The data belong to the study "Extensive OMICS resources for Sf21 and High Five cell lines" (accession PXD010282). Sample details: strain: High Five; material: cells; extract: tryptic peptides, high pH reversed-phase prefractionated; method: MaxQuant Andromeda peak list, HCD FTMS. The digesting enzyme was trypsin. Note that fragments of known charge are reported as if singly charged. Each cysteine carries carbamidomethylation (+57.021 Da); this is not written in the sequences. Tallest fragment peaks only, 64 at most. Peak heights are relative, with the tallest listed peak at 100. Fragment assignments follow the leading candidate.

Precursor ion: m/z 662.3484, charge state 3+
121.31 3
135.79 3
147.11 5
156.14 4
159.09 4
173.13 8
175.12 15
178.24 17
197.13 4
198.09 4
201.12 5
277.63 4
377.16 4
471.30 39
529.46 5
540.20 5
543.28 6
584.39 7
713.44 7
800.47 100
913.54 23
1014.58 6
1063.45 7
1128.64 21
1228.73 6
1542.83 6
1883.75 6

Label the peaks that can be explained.
  173.13 a2
  175.12 y1
  201.12 b2
  471.30 y4
  584.39 y5
  713.44 y6
  800.47 y7
  913.54 y8
  1014.58 y9
  1128.64 y10

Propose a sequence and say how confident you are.
LSENNEAVNTISEIPAKR
Certainty: 99%
Alternatives: n/a

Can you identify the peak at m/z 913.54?
Assignment for m/z 913.54: y8, i.e. the last 8 residues (ISEIPAKR), charge 1+.

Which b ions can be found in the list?
b2.